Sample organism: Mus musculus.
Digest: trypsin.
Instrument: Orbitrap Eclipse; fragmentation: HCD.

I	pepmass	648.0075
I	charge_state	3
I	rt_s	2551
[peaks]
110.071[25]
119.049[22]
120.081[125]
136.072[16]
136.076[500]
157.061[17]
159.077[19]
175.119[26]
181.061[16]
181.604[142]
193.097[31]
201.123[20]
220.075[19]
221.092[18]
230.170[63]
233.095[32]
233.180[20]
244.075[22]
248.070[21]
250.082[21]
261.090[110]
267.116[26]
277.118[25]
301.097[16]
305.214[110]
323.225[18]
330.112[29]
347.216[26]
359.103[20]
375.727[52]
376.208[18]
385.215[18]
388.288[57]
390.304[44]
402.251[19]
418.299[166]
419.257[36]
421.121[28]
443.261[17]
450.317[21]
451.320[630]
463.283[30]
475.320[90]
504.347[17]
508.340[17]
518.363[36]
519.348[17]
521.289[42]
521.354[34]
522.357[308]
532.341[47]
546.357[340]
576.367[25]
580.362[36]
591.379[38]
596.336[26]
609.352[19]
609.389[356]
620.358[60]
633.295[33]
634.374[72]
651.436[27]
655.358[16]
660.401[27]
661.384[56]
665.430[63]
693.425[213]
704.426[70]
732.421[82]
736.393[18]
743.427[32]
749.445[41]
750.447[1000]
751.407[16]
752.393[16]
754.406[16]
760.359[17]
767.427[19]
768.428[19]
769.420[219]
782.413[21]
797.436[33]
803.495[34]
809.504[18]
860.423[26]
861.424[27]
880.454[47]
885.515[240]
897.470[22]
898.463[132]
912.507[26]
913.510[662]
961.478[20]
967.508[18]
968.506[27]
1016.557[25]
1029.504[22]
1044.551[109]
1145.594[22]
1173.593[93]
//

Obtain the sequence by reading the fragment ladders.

Precursor at m/z 648.0075 and 3+, hence neutral mass 1941.001 Da.

y series, C-terminal end first, starting from the mass of water plus a proton (19.018):
y1 451.320: +432.302 = K(+304.21)
y2 522.357: +71.037 = A
y3 609.389: +87.032 = S
y4 769.420: +160.031 = C(+57.02)
y5 898.463: +129.043 = E
y6 1029.504: +131.041 = M
Subtracting the last y ion from MH+: 912.50 = a stretch that the mass alone does not identify

b series, read from the N-terminus, starting from a proton (1.007):
b1 418.299: +417.292 = L/I with the terminal +304.21
b2 475.320: +57.021 = G
b3 546.357: +71.037 = A
b4 693.425: +147.068 = F
b5 750.447: +57.022 = G
b6 913.510: +163.063 = Y
b7 1044.551: +131.041 = M
b8 1173.593: +129.042 = E

The matched peptide is (tmtpro)-IGAFGYMEC(cam)SAK(tmtpro), calculated mass 1940.999 Da. The masses do not tell L from I, so that choice is not read from the ladders.

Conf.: 99%
Peak identities: 120.08 -> immonium F; 136.08 -> immonium Y; 159.08 -> internal SA; 193.10 -> internal GY-CO; 220.08 -> internal C(cam)S-CO; 221.09 -> internal GY; 233.10 -> internal ME-CO; 248.07 -> internal C(cam)S; 261.09 -> internal ME; 305.21 -> cleaved tag; 376.21 -> y4-H2O²⁺; 385.22 -> y4²⁺; 390.30 -> a1; 418.30 -> b1; 421.12 -> internal MEC(cam); 451.32 -> y1; 475.32 -> b2; 504.35 -> y2-H2O; 518.36 -> a3; 522.36 -> y2; 546.36 -> b3; 591.38 -> y3-H2O; 609.39 -> y3; 665.43 -> a4; 693.43 -> b4; 750.45 -> b5; 751.41 -> y4-H2O; 752.39 -> y4-NH3; 769.42 -> y4; 880.45 -> y5-H2O; 885.52 -> a6; 898.46 -> y5; 913.51 -> b6; 1016.56 -> a7; 1029.50 -> y6; 1044.55 -> b7; 1145.59 -> a8; 1173.59 -> b8